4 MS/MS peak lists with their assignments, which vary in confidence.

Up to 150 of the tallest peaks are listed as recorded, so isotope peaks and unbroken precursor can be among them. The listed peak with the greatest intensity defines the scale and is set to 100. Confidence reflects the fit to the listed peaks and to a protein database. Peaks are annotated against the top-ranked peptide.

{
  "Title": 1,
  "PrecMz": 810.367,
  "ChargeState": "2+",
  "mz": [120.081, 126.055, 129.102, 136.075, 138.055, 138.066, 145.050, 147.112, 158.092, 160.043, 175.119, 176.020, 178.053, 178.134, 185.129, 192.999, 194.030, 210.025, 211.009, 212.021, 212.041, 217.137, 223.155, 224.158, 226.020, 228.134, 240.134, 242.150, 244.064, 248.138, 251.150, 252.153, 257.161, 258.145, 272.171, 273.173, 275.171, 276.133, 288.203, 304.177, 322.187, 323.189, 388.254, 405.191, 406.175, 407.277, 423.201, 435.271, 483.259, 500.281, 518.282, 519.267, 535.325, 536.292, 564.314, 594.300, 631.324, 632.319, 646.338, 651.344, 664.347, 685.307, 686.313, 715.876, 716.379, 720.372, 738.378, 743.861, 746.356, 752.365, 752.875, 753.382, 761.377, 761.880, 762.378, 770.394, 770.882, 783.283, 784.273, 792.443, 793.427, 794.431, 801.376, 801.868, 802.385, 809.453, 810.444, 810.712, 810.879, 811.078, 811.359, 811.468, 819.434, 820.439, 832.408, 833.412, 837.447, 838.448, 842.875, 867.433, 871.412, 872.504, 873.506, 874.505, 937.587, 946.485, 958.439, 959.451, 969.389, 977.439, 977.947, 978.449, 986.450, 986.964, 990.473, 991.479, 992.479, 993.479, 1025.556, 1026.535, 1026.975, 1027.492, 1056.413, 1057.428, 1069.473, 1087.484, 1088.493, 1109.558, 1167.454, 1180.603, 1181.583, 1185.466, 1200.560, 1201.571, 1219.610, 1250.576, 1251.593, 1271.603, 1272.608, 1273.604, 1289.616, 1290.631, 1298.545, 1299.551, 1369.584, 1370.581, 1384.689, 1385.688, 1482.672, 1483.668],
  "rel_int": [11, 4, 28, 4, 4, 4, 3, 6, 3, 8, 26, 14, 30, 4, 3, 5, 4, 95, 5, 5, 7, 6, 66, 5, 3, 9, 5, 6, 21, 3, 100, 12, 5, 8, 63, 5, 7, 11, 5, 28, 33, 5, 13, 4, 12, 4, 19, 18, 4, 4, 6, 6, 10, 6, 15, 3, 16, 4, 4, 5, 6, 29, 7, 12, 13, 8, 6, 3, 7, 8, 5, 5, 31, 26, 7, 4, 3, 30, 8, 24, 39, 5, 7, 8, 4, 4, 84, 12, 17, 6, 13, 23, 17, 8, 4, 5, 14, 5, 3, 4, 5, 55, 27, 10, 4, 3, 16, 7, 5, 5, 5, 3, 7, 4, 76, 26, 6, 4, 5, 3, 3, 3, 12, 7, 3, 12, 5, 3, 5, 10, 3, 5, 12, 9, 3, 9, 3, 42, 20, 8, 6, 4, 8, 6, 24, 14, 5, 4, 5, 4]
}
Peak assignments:
175.12	y1
272.17	y2
783.28	y6
969.39	y8
1056.41	y9
1185.47	y10
1298.55	y11
1369.58	y12
1482.67	y13
251.15	b2
322.19	b3
435.27	b4
564.31	b5
651.34	b6
738.38	b7
837.45	b8
158.09	y1-NH3
871.41	y8-H3PO4
958.44	y9-H3PO4
1087.48	y10-H3PO4
1167.45	y10-H2O
1200.56	y11-H3PO4
1271.60	y12-H3PO4
1384.69	y13-H3PO4
304.18	b3-H2O
720.37	b7-H2O
819.43	b8-H2O
1250.58	b12-H3PO4
223.16	a2
407.28	a4
809.45	a8
761.38	precursor-H3PO4++
185.13	LA internal
224.16	a2 isotope
252.15	b2 isotope
273.17	y2 isotope
323.19	b3 isotope
761.88	precursor-H3PO4++ isotope
762.38	precursor-H3PO4++ 2nd isotope
820.44	b8-H2O isotope
838.45	b8 isotope
959.45	y9-H3PO4 isotope
1057.43	y9 isotope
1088.49	y10-H3PO4 isotope
1201.57	y11-H3PO4 isotope
1251.59	b12-H3PO4 isotope
1272.61	y12-H3PO4 isotope
1273.60	y12-H3PO4 2nd isotope
1299.55	y11 isotope
1370.58	y12 isotope
1385.69	y13-H3PO4 isotope
1483.67	y13 isotope
Interpretation: HLALESSVPSC(+57.02)S(+79.97)PR (0.90); or HLALESSVPS(+79.97)C(+57.02)SPR (0.10)
The peaks do not settle the modification site.
Modified residues: carbamidomethylation on C11 and phosphorylation on S12
Bond coverage: 10 of 13

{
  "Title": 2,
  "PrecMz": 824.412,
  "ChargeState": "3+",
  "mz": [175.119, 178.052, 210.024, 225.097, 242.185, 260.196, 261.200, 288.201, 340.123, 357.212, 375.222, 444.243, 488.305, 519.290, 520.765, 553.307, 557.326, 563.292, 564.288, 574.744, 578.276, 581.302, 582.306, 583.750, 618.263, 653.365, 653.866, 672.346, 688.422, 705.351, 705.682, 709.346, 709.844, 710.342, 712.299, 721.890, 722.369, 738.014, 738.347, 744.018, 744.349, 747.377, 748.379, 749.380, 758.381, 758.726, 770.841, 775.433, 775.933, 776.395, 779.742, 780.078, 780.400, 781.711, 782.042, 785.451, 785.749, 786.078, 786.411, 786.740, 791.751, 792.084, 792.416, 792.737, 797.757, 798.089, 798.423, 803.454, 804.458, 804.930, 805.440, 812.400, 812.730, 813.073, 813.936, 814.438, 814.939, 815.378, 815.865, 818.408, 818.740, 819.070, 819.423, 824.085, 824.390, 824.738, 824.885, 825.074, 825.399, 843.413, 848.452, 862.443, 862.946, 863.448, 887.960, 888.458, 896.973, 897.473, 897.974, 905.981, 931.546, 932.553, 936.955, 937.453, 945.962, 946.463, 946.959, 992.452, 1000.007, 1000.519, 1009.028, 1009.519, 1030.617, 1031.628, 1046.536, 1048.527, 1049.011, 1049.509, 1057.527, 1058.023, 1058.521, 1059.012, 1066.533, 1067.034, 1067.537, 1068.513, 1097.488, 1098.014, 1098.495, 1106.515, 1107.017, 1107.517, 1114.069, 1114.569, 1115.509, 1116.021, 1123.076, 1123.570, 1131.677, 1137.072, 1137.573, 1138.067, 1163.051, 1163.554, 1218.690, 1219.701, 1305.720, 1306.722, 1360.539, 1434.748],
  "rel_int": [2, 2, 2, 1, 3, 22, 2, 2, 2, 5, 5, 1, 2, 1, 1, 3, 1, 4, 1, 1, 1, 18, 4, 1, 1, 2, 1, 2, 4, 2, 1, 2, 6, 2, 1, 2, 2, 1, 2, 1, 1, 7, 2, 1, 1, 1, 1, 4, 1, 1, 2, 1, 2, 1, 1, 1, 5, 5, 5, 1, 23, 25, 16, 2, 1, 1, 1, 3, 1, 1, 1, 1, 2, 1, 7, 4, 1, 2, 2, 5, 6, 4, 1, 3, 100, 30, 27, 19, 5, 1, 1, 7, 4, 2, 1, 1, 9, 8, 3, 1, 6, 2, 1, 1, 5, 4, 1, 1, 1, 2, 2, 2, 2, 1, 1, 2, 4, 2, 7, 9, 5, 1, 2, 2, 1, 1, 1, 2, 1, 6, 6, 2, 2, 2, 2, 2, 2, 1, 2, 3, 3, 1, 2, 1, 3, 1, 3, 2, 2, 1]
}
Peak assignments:
260.20	y2
375.22	y3
488.31	y4
688.42	y6
803.45	y7
931.55	y8
1030.62	y9
1218.69	y11
1305.72	y12
653.37	y12++
721.89	y13++
813.94	y15++
945.96	y17++
705.68	y19+++
744.02	y20+++
781.71	y21+++
242.19	b2
357.21	b3
444.24	b4
581.30	b5
583.75	b10++
770.84	b14++
992.45	b18++
1106.52	b20++
1163.05	b21++
557.33	y10-H2O++
804.93	y15-H2O++
848.45	y16-H3PO4++
896.97	y17-H3PO4++
936.96	y17-H2O++
1066.53	y20-H3PO4++
1123.08	y21-H3PO4++
563.29	b5-H2O
747.38	b7-H3PO4
1068.51	b10-H3PO4
574.74	b10-H2O++
578.28	b11-H3PO4++
618.26	b11-H2O++
712.30	b13-H2O++
843.41	b16-H3PO4++
1000.01	b19-H3PO4++
1057.53	b20-H3PO4++
1114.07	b21-H3PO4++
553.31	a5
791.75	precursor-H3PO4+++
818.41	precursor-H2O+++
225.10	SH internal
340.12	DSH internal
261.20	y2 isotope
564.29	b5-H2O isotope
582.31	b5 isotope
653.87	y12++ isotope
744.35	y20+++ isotope
748.38	b7-H3PO4 isotope
749.38	b7-H3PO4 2nd isotope
782.04	y21+++ isotope
792.08	precursor-H3PO4+++ isotope
792.42	precursor-H3PO4+++ 2nd isotope
792.74	precursor-H3PO4+++ 3rd isotope
804.46	y7 isotope
805.44	y15-H2O++ isotope
814.44	y15++ isotope
814.94	y15++ 2nd isotope
818.74	precursor-H2O+++ isotope
819.07	precursor-H2O+++ 2nd isotope
897.47	y17-H3PO4++ isotope
897.97	y17-H3PO4++ 2nd isotope
932.55	y8 isotope
937.45	y17-H2O++ isotope
946.46	y17++ isotope
946.96	y17++ 2nd isotope
1000.52	b19-H3PO4++ isotope
1031.63	y9 isotope
1058.02	b20-H3PO4++ isotope
1058.52	b20-H3PO4++ 2nd isotope
1059.01	b20-H3PO4++ 3rd isotope
1067.03	y20-H3PO4++ isotope
1067.54	y20-H3PO4++ 2nd isotope
1107.02	b20++ isotope
1107.52	b20++ 2nd isotope
1114.57	b21-H3PO4++ isotope
1123.57	y21-H3PO4++ isotope
1163.55	b21++ isotope
1219.70	y11 isotope
1306.72	y12 isotope
Interpretation: KIDSHPS(+79.97)PSHSSTVKDSLIDLK (0.95)
Modified residues: phosphorylation on S7
Bond coverage: 17 of 21

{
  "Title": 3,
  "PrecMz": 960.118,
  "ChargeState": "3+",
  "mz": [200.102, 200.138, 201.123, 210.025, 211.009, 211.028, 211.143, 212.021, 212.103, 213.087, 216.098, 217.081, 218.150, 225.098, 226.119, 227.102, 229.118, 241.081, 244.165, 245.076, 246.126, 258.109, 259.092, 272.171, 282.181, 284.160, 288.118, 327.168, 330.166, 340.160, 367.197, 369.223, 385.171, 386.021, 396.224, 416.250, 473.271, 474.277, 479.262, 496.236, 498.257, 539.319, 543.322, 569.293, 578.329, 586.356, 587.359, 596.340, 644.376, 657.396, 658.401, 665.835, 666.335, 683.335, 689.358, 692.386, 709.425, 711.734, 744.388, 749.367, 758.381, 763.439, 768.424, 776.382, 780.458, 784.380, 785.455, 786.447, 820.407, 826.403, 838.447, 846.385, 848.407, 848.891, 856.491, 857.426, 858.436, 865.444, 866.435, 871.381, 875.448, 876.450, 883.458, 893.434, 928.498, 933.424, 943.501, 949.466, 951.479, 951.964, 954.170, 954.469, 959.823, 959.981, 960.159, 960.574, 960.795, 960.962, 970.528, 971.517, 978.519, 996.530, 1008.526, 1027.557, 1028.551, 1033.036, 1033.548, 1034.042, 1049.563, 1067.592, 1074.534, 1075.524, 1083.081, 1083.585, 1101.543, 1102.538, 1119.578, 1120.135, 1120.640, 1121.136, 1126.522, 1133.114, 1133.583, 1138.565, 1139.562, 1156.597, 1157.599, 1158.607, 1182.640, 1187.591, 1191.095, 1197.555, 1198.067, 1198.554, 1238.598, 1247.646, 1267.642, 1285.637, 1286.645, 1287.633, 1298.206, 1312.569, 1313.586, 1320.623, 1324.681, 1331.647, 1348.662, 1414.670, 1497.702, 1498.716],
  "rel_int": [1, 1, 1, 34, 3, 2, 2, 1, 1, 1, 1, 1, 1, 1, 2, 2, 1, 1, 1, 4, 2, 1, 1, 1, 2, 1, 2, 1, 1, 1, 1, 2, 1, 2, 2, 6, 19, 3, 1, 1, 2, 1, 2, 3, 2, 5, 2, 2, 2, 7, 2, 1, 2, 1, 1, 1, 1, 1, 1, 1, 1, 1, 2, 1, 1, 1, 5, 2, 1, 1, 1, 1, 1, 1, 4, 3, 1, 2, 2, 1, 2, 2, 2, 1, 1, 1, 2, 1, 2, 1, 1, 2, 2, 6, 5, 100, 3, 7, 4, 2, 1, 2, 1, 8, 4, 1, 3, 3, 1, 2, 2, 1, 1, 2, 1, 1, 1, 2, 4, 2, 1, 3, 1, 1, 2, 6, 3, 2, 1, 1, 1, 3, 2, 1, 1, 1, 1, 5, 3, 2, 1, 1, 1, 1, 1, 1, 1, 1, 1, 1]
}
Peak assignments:
218.15	y2
416.25	y4
473.27	y5
586.36	y6
657.40	y7
785.46	y8
856.49	y9
970.53	y10
1027.56	y11
1156.60	y12
1285.64	y13
1414.67	y14
758.38	y15++
288.12	b3
385.17	b4
498.26	b5
569.29	b6
683.34	b7
784.38	b8
883.46	b9
996.53	b10
1067.59	b11
200.14	y2-H2O
201.12	y2-NH3
768.42	y8-NH3
1138.57	y12-H2O
1139.56	y12-NH3
1267.64	y13-H2O
1497.70	y15-H2O
749.37	y15-H2O++
949.47	y19-H3PO4++
1238.60	y24-H2O++
865.44	b9-H2O
866.44	b9-NH3
978.52	b10-H2O
1049.56	b11-H2O
200.10	AQ internal
211.14	PL internal
216.10	NT internal
227.10	EP internal
241.08	EE-H2O internal
259.09	EE internal
282.18	PLA internal
327.17	GPTA internal
396.22	PLAN internal
596.34	PLANTV internal
474.28	y5 isotope
587.36	y6 isotope
658.40	y7 isotope
786.45	y8 isotope
971.52	y10 isotope
1028.55	y11 isotope
1157.60	y12 isotope
1158.61	y12 2nd isotope
1286.65	y13 isotope
1287.63	y13 2nd isotope
1498.72	y15-H2O isotope
Interpretation: SAEPLANTVLAS(+79.97)ETEEEGNAQALGPTAK (0.80); or SAEPLANTVLASET(+79.97)EEEGNAQALGPTAK (0.20)
The peaks do not settle the modification site.

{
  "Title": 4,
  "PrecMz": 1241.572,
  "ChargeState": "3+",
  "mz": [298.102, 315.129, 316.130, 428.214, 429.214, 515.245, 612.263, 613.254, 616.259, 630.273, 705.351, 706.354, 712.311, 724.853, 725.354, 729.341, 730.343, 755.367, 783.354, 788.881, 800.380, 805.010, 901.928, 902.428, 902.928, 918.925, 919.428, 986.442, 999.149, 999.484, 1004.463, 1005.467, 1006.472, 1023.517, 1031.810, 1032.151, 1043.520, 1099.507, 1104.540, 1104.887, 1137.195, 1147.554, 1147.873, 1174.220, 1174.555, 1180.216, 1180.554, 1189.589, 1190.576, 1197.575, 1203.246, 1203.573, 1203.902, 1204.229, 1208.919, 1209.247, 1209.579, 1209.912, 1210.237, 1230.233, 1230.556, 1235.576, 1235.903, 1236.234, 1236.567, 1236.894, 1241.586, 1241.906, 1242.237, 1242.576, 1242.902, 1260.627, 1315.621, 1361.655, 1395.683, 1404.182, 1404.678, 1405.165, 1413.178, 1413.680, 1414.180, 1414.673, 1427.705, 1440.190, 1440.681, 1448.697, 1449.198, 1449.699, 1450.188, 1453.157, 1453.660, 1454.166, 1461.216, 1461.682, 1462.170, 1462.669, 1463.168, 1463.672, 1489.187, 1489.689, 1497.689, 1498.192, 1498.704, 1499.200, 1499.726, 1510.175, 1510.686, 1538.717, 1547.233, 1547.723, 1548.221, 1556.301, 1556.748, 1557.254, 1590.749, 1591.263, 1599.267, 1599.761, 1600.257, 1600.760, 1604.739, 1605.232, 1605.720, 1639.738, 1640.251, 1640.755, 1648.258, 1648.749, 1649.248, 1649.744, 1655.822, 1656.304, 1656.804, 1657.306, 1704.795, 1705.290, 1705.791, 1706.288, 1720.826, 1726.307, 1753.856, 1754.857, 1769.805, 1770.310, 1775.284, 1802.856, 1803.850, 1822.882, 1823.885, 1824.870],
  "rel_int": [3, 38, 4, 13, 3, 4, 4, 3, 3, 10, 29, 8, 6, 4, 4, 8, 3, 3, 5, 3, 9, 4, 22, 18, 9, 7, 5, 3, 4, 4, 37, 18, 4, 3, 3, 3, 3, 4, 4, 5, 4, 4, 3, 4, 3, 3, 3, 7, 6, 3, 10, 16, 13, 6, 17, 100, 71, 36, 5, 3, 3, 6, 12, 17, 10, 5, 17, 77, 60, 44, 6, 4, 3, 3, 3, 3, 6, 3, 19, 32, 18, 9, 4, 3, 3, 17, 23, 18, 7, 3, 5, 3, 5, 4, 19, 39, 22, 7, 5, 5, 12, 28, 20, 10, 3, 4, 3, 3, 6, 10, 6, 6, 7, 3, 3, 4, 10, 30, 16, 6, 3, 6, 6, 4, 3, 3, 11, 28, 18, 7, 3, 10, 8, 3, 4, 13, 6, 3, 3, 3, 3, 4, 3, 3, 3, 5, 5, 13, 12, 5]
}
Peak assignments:
705.35	y7
1004.46	y10
1189.59	y12
1260.63	y13
1361.66	y14
1448.70	y15
724.85	y15++
788.88	y16++
1802.86	y18
901.93	y18++
1462.17	y27++
1497.69	y28++
1547.23	y29++
1604.74	y30++
1648.26	y31++
1704.80	y32++
1203.57	y34+++
315.13	b3
428.21	b4
515.25	b5
630.27	b6
729.34	b7
800.38	b8
1753.86	b16
1413.18	y27-H3PO4++
1453.16	y27-H2O++
1453.66	y27-NH3++
1538.72	y29-NH3++
1599.27	y31-H3PO4++
1655.82	y32-H3PO4++
298.10	b3-NH3
612.26	b6-H2O
712.31	b7-NH3
783.35	b8-NH3
1822.88	b17-H3PO4
1208.92	precursor-H3PO4+++
1235.58	precursor-H2O+++
1241.59	precursor+++
316.13	b3 isotope
429.21	b4 isotope
706.35	y7 isotope
725.35	y15++ isotope
730.34	b7 isotope
902.43	y18++ isotope
902.93	y18++ 2nd isotope
1005.47	y10 isotope
1006.47	y10 2nd isotope
1190.58	y12 isotope
1203.90	y34+++ isotope
1204.23	y34+++ 2nd isotope
1235.90	precursor-H2O+++ isotope
1236.23	precursor-H2O+++ 2nd isotope
1236.57	precursor-H2O+++ 3rd isotope
1413.68	y27-H3PO4++ isotope
1414.18	y27-H3PO4++ 2nd isotope
1414.67	y27-H3PO4++ 3rd isotope
1449.70	y15 isotope
1454.17	y27-NH3++ isotope
1462.67	y27++ isotope
1463.17	y27++ 2nd isotope
1463.67	y27++ 3rd isotope
1498.19	y28++ isotope
1498.70	y28++ 2nd isotope
1499.20	y28++ 3rd isotope
1547.72	y29++ isotope
1548.22	y29++ 2nd isotope
1599.76	y31-H3PO4++ isotope
1600.26	y31-H3PO4++ 2nd isotope
1600.76	y31-H3PO4++ 3rd isotope
1605.23	y30++ isotope
1605.72	y30++ 2nd isotope
1648.75	y31++ isotope
1649.25	y31++ 2nd isotope
1649.74	y31++ 3rd isotope
1656.30	y32-H3PO4++ isotope
1656.80	y32-H3PO4++ 2nd isotope
1657.31	y32-H3PO4++ 3rd isotope
1705.29	y32++ isotope
1705.79	y32++ 2nd isotope
1706.29	y32++ 3rd isotope
1754.86	b16 isotope
1803.85	y18 isotope
1823.89	b17-H3PO4 isotope
1824.87	b17-H3PO4 2nd isotope
Interpretation: NAEISDVAPVEETRELS(+79.97)PEQSTAGKPSDGSSALDR (0.98)
Modified residues: phosphorylation on S17
Bond coverage: 16 of 34

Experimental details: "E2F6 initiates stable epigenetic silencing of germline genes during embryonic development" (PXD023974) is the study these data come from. Derived from Mus musculus. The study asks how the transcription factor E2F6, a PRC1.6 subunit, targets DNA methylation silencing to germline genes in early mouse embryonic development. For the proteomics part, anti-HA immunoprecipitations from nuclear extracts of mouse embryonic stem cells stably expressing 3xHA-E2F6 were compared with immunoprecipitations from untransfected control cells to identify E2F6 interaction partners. Instrument for these spectra: Q Exactive Plus.